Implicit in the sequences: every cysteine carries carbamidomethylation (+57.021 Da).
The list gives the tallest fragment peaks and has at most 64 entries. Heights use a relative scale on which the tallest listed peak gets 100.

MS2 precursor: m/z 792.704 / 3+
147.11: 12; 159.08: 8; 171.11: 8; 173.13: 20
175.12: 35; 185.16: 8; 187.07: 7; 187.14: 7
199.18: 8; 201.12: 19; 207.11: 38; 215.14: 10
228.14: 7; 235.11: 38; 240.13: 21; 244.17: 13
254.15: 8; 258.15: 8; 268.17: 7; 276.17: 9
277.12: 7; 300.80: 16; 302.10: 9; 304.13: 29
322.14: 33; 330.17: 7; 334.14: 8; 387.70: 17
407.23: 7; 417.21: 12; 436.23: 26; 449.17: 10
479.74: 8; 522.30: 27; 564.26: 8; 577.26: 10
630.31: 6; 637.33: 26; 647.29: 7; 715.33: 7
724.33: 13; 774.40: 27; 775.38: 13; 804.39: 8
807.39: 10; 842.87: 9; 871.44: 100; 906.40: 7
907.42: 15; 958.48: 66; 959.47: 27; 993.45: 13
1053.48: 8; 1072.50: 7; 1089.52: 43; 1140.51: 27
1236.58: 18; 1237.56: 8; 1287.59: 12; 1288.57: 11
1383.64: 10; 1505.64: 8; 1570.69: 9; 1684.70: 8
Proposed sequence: YASIEKN(deam)GEFFMSPHDFVTR [probable]
Formula: C108H154N26O33S; Explained intensity: 75%; Backbone bonds with an ion: 15 of 19; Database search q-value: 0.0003; Protein's organism: Rattus norvegicus; Precursor neutral mass: 2375.090 Da; Order taken from the database: Y1-A2, I4-E5, G8-E9, F17-V18
Peak assignments:
mz,ion
175.12,y1 +R
276.17,y2 +T
522.30,y4 +FV
637.33,y5 +D
774.40,y6 +H
387.70,y6++
871.44,y7 +P
436.23,y7++
958.48,y8 +S
479.74,y8++
1089.52,y9 +M
1236.58,y10 +F
1383.64,y11 +F
842.87,y14++ +N(deam)GE
235.11,b2 +YA
322.14,b3 +S
564.26,b5 +IE
807.39,b7 +KN(deam)
993.45,b9 +GE
1140.51,b10 +F
1287.59,b11 +F
1505.64,b13 +MS
1072.50,y9-NH3
304.13,b3-H2O
417.21,b4-H2O
207.11,a2
159.08,int AS
173.13,int SI-CO
187.07,int GE
201.12,int SI
240.13,int EK-H2O
258.15,int EK
277.12,int EF
302.10,int N(deam)GE
330.17,int SIE
334.14,int GEF
449.17,int N(deam)GEF

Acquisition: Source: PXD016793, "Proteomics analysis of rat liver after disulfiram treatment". The sample was sourced from Rattus norvegicus. The sample: strain: Sprague-Dawley; material: liver; treatment: none (standard diet alone); dose: 0 mg/kg body weight; medium: standard diet; time: 12 weeks. enzyme=trypsin. Precursors were fragmented using HCD; instrument: Q Exactive.